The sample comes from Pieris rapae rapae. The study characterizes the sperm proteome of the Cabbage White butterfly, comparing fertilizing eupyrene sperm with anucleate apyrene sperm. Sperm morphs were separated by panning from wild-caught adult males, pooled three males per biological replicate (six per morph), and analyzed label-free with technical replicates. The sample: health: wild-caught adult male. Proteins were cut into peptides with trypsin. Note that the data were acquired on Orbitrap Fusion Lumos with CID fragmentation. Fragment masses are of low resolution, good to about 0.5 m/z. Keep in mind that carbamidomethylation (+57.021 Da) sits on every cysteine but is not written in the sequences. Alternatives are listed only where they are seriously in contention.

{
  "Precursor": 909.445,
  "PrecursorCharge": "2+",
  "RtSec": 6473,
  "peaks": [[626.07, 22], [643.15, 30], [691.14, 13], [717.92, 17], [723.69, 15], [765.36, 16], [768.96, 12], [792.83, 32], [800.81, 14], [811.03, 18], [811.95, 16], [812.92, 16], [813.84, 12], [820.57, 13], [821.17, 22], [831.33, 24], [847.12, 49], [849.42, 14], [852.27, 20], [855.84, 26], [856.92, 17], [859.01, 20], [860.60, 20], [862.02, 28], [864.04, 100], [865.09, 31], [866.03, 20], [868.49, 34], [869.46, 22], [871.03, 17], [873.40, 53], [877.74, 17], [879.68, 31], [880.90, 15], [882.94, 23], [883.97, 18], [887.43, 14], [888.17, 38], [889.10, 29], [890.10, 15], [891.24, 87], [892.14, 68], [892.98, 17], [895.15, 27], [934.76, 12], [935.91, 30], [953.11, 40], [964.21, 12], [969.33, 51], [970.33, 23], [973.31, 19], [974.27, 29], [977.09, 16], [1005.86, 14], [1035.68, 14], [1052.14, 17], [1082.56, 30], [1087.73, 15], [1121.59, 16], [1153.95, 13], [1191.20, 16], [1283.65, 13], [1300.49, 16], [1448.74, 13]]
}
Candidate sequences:
1. TPGDFAFLGFSDIFQR (90%)
Mods: none | Calculated mass: 1816.8784 Da | Explained intensity: 13% | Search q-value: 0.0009 | Neutral mass: 1816.875 Da
Interpreted peaks: 765.36: y6; 831.33: b8-H2O; 849.42: b8; 859.01: y15^2; 969.33: y8; 970.33: y8 13C; 1082.56: y9; 1283.65: y11-NH3; 1300.49: y11